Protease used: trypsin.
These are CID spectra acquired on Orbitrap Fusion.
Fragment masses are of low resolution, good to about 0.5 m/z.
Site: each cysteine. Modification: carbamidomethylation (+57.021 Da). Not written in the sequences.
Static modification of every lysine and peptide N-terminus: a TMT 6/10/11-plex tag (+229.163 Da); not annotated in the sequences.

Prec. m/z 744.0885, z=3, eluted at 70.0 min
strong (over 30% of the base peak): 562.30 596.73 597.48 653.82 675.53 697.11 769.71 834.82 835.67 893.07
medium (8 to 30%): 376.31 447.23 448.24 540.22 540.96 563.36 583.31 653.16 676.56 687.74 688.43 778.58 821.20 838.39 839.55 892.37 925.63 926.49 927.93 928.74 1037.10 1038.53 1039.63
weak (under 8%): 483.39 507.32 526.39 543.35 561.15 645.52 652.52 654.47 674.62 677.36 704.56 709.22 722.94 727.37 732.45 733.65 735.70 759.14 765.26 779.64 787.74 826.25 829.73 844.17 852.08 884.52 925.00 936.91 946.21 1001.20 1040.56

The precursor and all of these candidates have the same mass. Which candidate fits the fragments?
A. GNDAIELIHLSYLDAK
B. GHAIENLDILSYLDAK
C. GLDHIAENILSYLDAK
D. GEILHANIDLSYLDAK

GLDHIAENILSYLDAK, listed as C. Matched b and y ions: 15 for A, 15 for B, 19 for C and 15 for D.

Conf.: 99%
Fragment assignments:
562.30,y3+
596.73,b9++
697.11,b11++
675.53,y4+
653.82,b10++
834.82,b13++
925.63,y6+
376.31,y1+
778.58,b12++
927.93,b15++
892.37,b14++
1038.53,y7+
447.23,y2+
838.39,y5+
540.22,b8++
676.56,y4+ iso1
1039.63,y7+ iso1
563.36,y3+ iso1
926.49,y6+ iso1
733.65,y11++
652.52,b4+